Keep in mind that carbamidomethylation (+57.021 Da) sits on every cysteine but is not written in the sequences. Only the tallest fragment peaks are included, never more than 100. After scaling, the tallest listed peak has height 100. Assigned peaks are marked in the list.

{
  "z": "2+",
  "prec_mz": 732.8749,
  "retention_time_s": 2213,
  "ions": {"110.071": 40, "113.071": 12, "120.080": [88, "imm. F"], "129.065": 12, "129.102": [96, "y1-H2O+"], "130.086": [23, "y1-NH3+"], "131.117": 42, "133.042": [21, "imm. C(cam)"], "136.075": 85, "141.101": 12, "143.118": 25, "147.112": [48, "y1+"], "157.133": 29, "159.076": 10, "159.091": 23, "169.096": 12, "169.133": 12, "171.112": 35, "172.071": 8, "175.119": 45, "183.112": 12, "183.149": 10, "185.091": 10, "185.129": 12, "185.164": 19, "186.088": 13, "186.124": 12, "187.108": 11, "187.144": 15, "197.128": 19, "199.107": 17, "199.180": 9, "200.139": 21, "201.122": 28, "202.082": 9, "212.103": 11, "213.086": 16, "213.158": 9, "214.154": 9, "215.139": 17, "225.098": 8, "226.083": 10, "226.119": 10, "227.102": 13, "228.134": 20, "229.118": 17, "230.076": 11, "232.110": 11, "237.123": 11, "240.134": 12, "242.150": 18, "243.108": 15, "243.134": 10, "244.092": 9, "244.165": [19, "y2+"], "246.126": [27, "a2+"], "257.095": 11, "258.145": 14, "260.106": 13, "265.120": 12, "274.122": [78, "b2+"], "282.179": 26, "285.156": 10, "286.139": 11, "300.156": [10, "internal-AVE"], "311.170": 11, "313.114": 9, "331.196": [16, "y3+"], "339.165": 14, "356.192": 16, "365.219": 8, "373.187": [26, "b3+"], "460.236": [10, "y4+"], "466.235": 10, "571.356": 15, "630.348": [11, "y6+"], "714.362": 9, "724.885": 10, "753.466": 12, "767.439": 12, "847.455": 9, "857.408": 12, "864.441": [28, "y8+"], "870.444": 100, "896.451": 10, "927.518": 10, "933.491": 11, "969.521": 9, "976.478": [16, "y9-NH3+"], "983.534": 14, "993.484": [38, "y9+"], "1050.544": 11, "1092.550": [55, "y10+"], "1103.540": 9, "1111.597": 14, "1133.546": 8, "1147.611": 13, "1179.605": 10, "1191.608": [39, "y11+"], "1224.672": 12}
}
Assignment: LCVVESFAVESPK, 99%
PTMs: only the fixed ones
Chemical formula: C65H105N15O21S
Monoisotopic mass: 1463.7330 Da
Cleavages seen: 9 of 12
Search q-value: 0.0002
Observed mass: 1463.735 Da
Order not shown by the fragments: L1-C2, S6-F7, A8-V9

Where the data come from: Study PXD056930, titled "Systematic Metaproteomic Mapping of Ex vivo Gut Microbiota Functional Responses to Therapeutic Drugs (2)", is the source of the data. Recorded for this sample: organism: human gut metagenome; material: feces (ex vivo cultured gut microbiota). Peptides were generated by digestion with trypsin. Instrument and fragmentation method: Orbitrap Exploris 480, HCD.